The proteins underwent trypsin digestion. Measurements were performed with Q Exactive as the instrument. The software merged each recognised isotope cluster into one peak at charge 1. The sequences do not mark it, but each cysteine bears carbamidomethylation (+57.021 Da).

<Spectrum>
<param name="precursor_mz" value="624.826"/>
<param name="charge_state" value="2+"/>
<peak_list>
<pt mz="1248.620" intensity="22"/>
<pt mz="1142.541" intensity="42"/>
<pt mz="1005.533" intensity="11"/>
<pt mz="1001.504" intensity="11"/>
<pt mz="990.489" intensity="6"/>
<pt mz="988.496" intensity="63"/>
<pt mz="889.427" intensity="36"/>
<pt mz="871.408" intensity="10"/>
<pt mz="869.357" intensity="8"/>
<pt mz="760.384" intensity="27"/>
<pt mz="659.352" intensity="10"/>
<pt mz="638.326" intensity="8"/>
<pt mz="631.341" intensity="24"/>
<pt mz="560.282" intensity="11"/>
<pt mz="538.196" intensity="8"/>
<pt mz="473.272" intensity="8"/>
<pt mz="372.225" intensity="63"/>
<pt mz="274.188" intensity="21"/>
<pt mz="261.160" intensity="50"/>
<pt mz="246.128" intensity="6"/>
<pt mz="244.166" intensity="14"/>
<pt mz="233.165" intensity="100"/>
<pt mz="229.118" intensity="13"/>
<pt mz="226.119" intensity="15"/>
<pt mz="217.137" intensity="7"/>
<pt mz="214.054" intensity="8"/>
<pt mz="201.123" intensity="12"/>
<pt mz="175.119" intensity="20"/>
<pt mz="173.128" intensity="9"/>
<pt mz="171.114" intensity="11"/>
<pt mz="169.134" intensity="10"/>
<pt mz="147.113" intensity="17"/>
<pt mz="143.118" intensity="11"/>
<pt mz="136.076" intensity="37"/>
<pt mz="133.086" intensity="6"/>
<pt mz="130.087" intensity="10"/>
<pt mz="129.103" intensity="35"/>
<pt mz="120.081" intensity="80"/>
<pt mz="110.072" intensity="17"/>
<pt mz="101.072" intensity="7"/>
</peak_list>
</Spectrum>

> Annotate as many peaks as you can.
- 147.113: y1+
- 372.225: y3+
- 473.272: y4+
- 631.341: y6+
- 760.384: y7+
- 889.427: y8+
- 988.496: y9+
- 261.160: b2+
- 129.103: y1-H2O+
- 130.087: y1-NH3+
- 233.165: a2+
- 201.123: internal VE-CO
- 226.119: internal PQ
- 229.118: internal VE
- 101.072: immonium Q
- 120.081: immonium F

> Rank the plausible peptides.
#1 FIVEEGTTPQK 99%

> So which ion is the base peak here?
The signal at m/z 233.165 corresponds to a2+, namely the first 2 residues (FI), charge 1+, minus CO.

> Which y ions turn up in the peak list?
y1, y3, y4, y6, y7, y8 and y9.

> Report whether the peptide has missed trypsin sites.
No, none.

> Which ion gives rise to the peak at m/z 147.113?
m/z 147.113, ion y1+, the last residue (K), charge 1+.